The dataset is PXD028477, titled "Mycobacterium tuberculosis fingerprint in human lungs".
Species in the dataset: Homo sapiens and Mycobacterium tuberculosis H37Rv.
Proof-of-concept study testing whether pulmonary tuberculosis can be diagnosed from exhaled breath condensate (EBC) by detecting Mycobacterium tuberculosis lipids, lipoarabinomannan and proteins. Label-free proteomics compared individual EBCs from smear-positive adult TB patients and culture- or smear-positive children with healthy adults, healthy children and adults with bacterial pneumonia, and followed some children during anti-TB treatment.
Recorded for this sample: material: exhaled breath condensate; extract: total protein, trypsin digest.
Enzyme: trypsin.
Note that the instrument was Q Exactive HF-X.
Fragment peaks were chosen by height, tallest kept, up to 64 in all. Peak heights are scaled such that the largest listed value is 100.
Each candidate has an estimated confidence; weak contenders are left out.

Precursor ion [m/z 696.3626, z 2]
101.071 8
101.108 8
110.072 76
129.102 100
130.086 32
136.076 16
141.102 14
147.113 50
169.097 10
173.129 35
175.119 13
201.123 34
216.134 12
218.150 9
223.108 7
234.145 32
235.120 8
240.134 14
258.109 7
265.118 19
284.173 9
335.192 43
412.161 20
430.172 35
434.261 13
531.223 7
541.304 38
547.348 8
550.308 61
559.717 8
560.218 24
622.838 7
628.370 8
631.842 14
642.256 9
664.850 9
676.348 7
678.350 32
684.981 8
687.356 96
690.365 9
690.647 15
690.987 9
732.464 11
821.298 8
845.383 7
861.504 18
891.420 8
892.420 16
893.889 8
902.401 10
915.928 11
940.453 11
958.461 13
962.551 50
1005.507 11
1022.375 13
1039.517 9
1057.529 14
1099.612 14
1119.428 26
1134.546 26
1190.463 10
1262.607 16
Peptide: EYHTEK[Carbamidomethyl]LVTSK (confidence 0.90)
Modifications: carbamidomethylation on K6 | Theoretical neutral mass: 1390.7092 Da | Mass error: +1.0 ppm | Cleavages seen: 10 of 10 | Source protein: Fibrinogen alpha chain (FGA, P02671) | Protein positions: 427-437
Matched peaks:
m/z 129.102: y1-H2O
m/z 687.356: p-H2O²⁺
m/z 110.072: imm. H
m/z 550.308: y9²⁺
m/z 147.113: y1
m/z 962.551: y8
m/z 335.192: y3
m/z 541.304: y9-H2O²⁺
m/z 430.172: b3
m/z 173.129: VT-CO internal
m/z 201.123: VT internal
m/z 130.086: y1-NH3
m/z 234.145: y2
m/z 412.161: b3-H2O
m/z 265.118: a2
m/z 861.504: y7
m/z 136.076: imm. Y
m/z 631.842: y10²⁺
m/z 1057.529: b8
m/z 1099.612: y9
m/z 434.261: y4
m/z 958.461: b7
m/z 216.134: y2-H2O
m/z 940.453: b7-H2O
m/z 732.464: y6
m/z 1039.517: b8-H2O
m/z 642.256: b5-H2O
m/z 547.348: y5
m/z 101.108: imm. K
m/z 622.838: y10-H2O²⁺
m/z 845.383: b6
m/z 531.223: b4